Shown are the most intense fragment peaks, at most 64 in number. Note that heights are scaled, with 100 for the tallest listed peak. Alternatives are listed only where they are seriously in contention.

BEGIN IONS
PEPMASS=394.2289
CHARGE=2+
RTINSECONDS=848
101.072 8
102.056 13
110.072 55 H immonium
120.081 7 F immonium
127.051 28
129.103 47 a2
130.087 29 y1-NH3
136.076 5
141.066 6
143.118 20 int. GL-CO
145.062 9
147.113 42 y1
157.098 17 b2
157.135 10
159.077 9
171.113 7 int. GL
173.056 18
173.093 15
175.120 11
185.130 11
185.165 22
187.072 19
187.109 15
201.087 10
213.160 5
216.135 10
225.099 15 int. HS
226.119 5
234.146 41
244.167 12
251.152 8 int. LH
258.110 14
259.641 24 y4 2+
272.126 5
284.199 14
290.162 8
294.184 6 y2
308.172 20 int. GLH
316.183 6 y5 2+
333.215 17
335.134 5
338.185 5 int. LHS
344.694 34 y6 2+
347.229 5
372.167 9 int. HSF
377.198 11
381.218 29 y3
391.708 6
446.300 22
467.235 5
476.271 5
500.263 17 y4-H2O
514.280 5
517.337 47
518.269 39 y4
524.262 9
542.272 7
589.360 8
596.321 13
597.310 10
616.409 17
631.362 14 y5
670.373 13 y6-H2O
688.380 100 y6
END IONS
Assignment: VGLHSFK
Est. probability: 0.99
Mods: none; Mass error: +5.6 ppm; Explained intensity: 52%; Cleavages seen: 6 of 6; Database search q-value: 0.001; Protein match: Large ribosomal subunit protein uL16m (MRPL16, P38064); Protein's organism: Saccharomyces cerevisiae; Residues whose order the peaks leave open: none

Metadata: Biological source: Saccharomyces cerevisiae. Recorded for this sample: material: mitochondria; genotype: wild type; method: Orbitrap Exploris 480, DDA positive mode. Digestion of the proteins employed trypsin. The data were collected using HCD fragmentation.